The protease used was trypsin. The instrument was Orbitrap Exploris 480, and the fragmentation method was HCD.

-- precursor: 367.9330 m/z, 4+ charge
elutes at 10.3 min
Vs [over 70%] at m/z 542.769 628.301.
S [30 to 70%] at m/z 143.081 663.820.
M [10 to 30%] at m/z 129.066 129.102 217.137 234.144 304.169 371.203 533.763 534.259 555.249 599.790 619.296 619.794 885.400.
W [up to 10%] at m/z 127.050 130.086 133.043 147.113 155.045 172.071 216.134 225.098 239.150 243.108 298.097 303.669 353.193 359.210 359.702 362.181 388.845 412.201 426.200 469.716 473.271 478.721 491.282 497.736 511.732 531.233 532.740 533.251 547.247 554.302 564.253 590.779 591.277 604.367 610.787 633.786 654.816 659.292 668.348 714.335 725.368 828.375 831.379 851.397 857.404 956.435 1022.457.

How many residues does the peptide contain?
Peptide length = 14 residues.

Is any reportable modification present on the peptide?
Yes. On the peptide: carbamidomethylation on C11.

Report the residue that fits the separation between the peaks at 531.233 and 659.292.
Spacing 128.059 -> glutamine (Q), residue mass 128.059.

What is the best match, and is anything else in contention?
AAAGNPRATQC(cam)HSK
Match confidence: secure, 99%
Next best: none

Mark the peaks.
628.301 y(11)²⁺; 542.769 y(9)²⁺; 143.081 b(2); 663.820 y(12)²⁺; 234.144 y(2); 599.790 y(10)²⁺; 129.102 y(1)-H2O; 534.259 y(9)-NH3²⁺; 619.794 y(11)-NH3²⁺; 129.066 int. AG; 619.296 y(11)-H2O²⁺; 533.763 y(9)-H2O²⁺; 371.203 y(3); 147.113 y(1); 172.071 int. GN; 531.233 y(4); 591.277 y(10)-NH3²⁺; 654.816 y(12)-H2O²⁺; 216.134 y(2)-H2O; 298.097 int. C(cam)H; 243.108 int. AGN; 831.379 y(7); 590.779 y(10)-H2O²⁺; 225.098 int. HS; 714.335 int. PRATQC(cam); 362.181 y(9)³⁺; 130.086 y(1)-NH3; 353.193 y(3)-H2O; 554.302 int. PRATQ; 133.043 Imm-C(cam); 659.292 y(5)

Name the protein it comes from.
Talin-1 isoform X1 (LOC113499982, A0A7E5W6Y1), residues 1798 to 1811.

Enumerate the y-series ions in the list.
y1, y2, y3, y4, y5, y7, y9, y10, y11 and y12.

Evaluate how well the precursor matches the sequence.
m/z calculated: 367.9323. Resulting error: +1.9 ppm.

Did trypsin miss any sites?
1, on the C-terminal side of R7.